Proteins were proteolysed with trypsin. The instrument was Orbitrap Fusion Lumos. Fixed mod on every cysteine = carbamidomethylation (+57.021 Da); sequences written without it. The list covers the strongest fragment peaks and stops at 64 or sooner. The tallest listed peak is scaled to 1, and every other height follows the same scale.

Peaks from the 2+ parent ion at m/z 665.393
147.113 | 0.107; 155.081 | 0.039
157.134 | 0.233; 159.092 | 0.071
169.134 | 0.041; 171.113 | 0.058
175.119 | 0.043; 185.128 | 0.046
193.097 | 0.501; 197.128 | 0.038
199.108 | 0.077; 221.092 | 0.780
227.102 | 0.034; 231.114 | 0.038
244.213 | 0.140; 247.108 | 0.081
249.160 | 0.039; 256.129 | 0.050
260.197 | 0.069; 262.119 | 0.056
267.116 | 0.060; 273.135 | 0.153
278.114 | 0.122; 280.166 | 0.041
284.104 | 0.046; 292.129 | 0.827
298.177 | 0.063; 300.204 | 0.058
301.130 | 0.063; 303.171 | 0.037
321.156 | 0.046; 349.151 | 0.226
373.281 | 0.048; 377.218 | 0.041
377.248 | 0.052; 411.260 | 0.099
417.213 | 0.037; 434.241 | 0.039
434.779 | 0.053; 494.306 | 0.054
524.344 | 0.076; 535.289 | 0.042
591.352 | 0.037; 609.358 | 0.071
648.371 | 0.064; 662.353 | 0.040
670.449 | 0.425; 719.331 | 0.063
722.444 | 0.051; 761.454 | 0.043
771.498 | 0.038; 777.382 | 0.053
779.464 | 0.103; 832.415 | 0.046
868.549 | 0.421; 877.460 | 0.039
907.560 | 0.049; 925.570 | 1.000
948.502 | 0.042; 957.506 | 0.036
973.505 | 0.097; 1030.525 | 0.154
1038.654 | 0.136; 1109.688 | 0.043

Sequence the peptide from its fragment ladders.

The precursor at m/z 665.393 with charge 2+ has a neutral mass of 1328.771 Da.

y series, reading in from the C-terminus, initial value water plus a proton (19.018):
y1 147.113: +128.095 = K
y2 260.197: +113.084 = L/I
y3 373.281: +113.084 = L/I
y(n) 670.449: +297.168 = residues not identified by this step
y(n) 771.498: +101.049 = T
y(n) 868.549: +97.051 = P
y(n) 925.570: +57.021 = G
y(n) 1038.654: +113.084 = L/I
y(n) 1109.688: +71.034 = A
Gap between the last y ion and the whole peptide (MH+): 220.09 = a gap consistent with G + Y

We read the b series from the N-terminus, starting from a proton (1.007):
b2 221.092: +220.085 = a gap consistent with G + Y
b3 292.129: +71.037 = A
b(n) 957.506: +665.377 = residues not identified by this step
What remains between the final b ion and the whole peptide (MH+, less water)? 354.26 = residues not identified by this step

What the steps support is [gap 220.085]ALGPT[gap 297.168]LLK; they leave the rest open. Read L as L or I.

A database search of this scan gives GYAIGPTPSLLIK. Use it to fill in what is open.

- GY: calculated 220.085, observed 220.085
- PSL: calculated 297.169, observed 297.168
Its calculated mass is 1328.770 Da, and the precursor gives 1328.771.

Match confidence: firm, 99%
Annotated peaks: [(147.113, "y(1)"), (260.197, "y(2)"), (373.281, "y(3)"), (670.449, "y(6)"), (771.498, "y(7)"), (868.549, "y(8)"), (434.779, "y(8)(2+)"), (925.570, "y(9)"), (1038.654, "y(10)"), (1109.688, "y(11)"), (221.092, "b(2)"), (292.129, "b(3)"), (957.506, "b(10)"), (377.248, "y(7)-18(2+)"), (907.560, "y(9)-18"), (193.097, "a(2)"), (155.081, "GP internal"), (157.134, "AI-28 internal"), (171.113, "IG internal"), (185.128, "AI internal"), (199.108, "PT internal"), (256.129, "GPT internal"), (280.166, "PSL-18 internal"), (298.177, "PSL internal"), (411.260, "PSLL internal"), (524.344, "PSLLI internal"), (609.358, "PTPSLL internal")]